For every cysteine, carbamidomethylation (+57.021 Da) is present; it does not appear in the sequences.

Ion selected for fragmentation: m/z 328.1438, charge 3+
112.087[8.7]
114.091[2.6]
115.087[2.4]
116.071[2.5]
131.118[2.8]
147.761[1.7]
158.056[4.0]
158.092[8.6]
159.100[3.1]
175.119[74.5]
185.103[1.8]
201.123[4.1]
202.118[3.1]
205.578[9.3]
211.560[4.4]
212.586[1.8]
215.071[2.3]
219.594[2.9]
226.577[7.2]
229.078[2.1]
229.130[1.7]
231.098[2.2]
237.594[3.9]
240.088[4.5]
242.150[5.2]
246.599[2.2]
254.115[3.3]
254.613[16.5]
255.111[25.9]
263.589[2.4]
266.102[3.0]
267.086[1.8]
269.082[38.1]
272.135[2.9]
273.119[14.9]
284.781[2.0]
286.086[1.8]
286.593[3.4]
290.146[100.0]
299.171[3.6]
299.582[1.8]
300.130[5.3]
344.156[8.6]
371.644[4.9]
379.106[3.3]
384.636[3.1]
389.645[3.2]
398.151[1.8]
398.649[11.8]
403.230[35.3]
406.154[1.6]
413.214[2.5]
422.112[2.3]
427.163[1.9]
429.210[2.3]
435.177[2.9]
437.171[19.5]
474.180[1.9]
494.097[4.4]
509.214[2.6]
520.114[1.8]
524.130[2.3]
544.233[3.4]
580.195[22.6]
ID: LQGIDLDR plus an iron(III) ion in place of three protons (+52.911 Da), site not determined
Conf.: probable
Taxon: Homo sapiens; Measured neutral mass: 981.410 Da
Identified fragments:
imm R-NH3 112.087
y1-NH3 158.092
y1 175.119
y3++ 202.118
b2 242.150
y2-H2O 272.135
y2-NH3 273.119
y4++ 286.086
y2 290.146
b3 299.171
y3 403.230
b5 580.195

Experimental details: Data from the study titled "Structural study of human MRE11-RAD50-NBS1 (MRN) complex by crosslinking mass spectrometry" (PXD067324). Species of origin: Homo sapiens. Digestion enzyme: trypsin. Instrument for these spectra: Orbitrap Exploris 480. The software merged each recognised isotope cluster into one peak at charge 1.